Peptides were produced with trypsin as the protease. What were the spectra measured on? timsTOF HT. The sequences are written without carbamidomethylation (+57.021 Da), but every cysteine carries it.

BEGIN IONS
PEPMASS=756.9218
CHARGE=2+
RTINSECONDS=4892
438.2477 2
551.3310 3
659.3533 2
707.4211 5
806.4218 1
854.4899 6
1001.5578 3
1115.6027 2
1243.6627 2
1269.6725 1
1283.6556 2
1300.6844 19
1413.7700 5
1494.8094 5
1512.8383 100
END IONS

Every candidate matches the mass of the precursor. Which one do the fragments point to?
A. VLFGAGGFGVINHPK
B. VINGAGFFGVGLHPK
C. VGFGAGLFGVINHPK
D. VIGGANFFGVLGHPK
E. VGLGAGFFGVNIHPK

(D)

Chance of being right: 0.99
Assignments:
y4 438.25
y5 551.33
b7 659.35
y7 707.42
b8 806.42
y8 854.49
y9 1001.56
y10 1115.60
y12 1243.66
b13 1269.67
y13-NH3 1283.66
y13 1300.68
y14 1413.77
precursor 1512.84